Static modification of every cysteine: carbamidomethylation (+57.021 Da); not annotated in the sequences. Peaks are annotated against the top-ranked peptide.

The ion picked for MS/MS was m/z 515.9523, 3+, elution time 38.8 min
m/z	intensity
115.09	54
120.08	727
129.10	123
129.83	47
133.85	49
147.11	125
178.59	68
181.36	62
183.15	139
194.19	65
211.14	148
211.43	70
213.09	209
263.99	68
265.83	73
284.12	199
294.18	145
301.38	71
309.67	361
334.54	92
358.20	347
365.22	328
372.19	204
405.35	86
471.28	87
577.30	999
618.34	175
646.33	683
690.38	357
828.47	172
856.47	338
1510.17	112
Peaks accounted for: immonium F = 120.08, y1-H2O = 129.10, y1 = 147.11, internal PL-CO = 183.15, internal PL = 211.14, internal PD = 213.09, internal PDA = 284.12, y2 = 294.18, y3 = 365.22, b7²⁺ = 372.19, y5 = 577.30, a6 = 618.34, b6 = 646.33, y6 = 690.38, a8 = 828.47, b8 = 856.47
Rank 1: GGRDLFPLLPDAFK (prob. 99%)
Molecular formula: C73H112N18O19; Theoretical neutral mass: 1544.8351 Da; Precursor mass error: -0.0 ppm; Cleavages seen: 7 of 13; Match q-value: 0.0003; Stretches of unproven order: G1-F6, P10-D11

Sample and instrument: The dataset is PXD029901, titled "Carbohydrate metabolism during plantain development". Sample organism: Musa AAB Group. Recorded for this sample: material: fruit pulp; extract: phenol extraction, ammonium acetate precipitation, tryptic digest. Digestion of the proteins employed trypsin. What were the spectra measured on? Q Exactive.